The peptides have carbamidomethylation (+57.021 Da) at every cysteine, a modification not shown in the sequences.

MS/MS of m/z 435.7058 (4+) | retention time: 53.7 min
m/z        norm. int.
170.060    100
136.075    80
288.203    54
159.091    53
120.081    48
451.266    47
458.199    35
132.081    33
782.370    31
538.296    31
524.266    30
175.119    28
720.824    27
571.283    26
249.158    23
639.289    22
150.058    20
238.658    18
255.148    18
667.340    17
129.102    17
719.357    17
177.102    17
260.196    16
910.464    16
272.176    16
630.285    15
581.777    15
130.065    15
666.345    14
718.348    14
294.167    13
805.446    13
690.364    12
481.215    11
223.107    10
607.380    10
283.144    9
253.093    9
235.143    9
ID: WLYDN[Deamidated]HKDESYLR
Certainty: confident
Chemical formula: C79H110N20O25
Error: -0.6 ppm
Cleavages seen: 11 of 12
From protein: H/ACA ribonucleoprotein complex subunit DKC1 (DKC1, O60832)
Protein's organism: Homo sapiens
Measured neutral mass: 1738.794 Da
Residues the ladder does not order: W1-L2
Labelled peaks: 136.075 is imm Y, 288.203 is y2, 159.091 is imm W, 451.266 is y3, 782.370 is y6, 538.296 is y4, 524.266 is y8++, 175.119 is y1, 720.824 is y11++, 639.289 is y10++, 667.340 is y5, 910.464 is y7, 272.176 is a2, 630.285 is y10-H2O++, 581.777 is y9++, 253.093 is int. N[Deamidated]H

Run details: Sample organism: Homo sapiens. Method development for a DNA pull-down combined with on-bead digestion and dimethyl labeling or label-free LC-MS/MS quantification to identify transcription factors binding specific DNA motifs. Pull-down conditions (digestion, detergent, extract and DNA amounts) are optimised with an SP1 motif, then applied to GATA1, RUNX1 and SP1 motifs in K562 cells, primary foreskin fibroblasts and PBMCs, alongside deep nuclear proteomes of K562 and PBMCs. The sample: strain: K562; treatment: none (nuclear proteome); extract: nuclear extract, FASP digest; method: label-free, SAX fractionation; fraction: SAX pH 3. Spectra were acquired by HCD fragmentation.